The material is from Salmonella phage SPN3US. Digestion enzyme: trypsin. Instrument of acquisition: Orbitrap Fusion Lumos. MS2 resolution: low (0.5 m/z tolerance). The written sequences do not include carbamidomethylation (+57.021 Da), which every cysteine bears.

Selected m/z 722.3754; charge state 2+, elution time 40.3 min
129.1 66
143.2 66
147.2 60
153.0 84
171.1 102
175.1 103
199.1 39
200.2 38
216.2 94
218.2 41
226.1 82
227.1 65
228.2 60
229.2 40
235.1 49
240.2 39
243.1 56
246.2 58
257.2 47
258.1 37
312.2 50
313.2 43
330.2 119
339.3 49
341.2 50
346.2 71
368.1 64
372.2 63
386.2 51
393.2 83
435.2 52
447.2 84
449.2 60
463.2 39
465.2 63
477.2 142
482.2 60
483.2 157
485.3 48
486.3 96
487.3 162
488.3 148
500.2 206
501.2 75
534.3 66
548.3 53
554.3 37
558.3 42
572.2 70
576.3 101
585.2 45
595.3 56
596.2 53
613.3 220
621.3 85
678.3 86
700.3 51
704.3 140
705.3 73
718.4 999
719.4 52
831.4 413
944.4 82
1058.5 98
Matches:
- (ac)-GASQNIIPSSTGAAK, 0.75
Precursor neutral mass: 1442.736 Da
Interpreted peaks:
129.1 66 y(1)-18
143.2 66 a(2)
147.2 60 y(1)
153.0 84 b(2)-18
171.1 102 b(2)
175.1 103 unknown
199.1 39 unknown
200.2 38 unknown
216.2 94 unknown
218.2 41 y(2)
226.1 82 unknown
227.1 65 unknown
228.2 60 unknown
229.2 40 unknown
235.1 49 unknown
240.2 39 b(3)-18
243.1 56 unknown
246.2 58 unknown
257.2 47 unknown
258.1 37 b(3)
312.2 50 unknown
313.2 43 unknown
330.2 119 unknown
339.3 49 unknown
341.2 50 unknown
346.2 71 y(4)
368.1 64 b(4)-18
372.2 63 unknown
386.2 51 b(4)
393.2 83 unknown
435.2 52 unknown
447.2 84 y(5)
449.2 60 unknown
463.2 39 unknown
465.2 63 unknown
477.2 142 unknown
482.2 60 b(5)-18
483.2 157 b(5)-17
485.3 48 unknown
486.3 96 unknown
487.3 162 unknown
488.3 148 unknown
500.2 206 b(5)
501.2 75 b(5) 13C
534.3 66 y(6)
548.3 53 unknown
554.3 37 unknown
558.3 42 unknown
572.2 70 unknown
576.3 101 unknown
585.2 45 a(6)
595.3 56 b(6)-18
596.2 53 unknown
613.3 220 b(6)
621.3 85 y(7)
678.3 86 unknown
700.3 51 y(8)-18
704.3 140 unknown
705.3 73 unknown
718.4 999 y(8)
719.4 52 y(8) 13C
831.4 413 y(9)
944.4 82 y(10)
1058.5 98 y(11)